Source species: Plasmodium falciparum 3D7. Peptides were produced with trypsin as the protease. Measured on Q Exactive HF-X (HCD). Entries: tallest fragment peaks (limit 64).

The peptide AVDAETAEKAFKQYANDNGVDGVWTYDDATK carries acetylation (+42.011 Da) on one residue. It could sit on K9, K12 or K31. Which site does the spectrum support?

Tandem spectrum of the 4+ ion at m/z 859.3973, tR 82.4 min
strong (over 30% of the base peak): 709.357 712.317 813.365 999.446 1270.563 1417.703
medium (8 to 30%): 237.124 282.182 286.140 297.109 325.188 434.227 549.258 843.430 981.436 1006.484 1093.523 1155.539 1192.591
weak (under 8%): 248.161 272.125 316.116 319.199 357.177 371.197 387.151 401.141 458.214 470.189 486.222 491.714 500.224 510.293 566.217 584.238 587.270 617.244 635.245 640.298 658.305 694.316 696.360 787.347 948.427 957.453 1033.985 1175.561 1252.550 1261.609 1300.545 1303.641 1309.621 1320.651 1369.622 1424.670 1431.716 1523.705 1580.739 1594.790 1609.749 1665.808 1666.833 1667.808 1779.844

b9 at 957.453 and b11 at 1175.561 will fit K9 but will not fit K12. Agreement with y7 at 813.365, y8 at 999.446 and y11 at 1270.563 is found for K9 but not for K31. AVDAETAEK(ac)AFKQYANDNGVDGVWTYDDATK, modified at K9.

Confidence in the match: strong, 90%
Assigned peaks: 248.161 (y2), 272.125 (internal GVD), 286.140 (b3), 316.116 (internal DAE), 319.199 (y3), 357.177 (b4), 401.141 (internal NDNG), 434.227 (y4), 486.222 (b5), 491.714 (y8-NH3^2), 500.224 (y8^2), 549.258 (y5), 587.270 (b6), 640.298 (b7-H2O), 658.305 (b7), 694.316 (y6-H2O), 712.317 (y6), 787.347 (b8), 813.365 (y7), 957.453 (b9), 981.436 (y8-H2O), 999.446 (y8), 1155.539 (y10), 1175.561 (b11), 1252.550 (y11-H2O), 1270.563 (y11), 1303.641 (b12), 1369.622 (y12), 1424.670 (y25^2), 1431.716 (b13), 1594.790 (b14), 1665.808 (b15), 1779.844 (b16)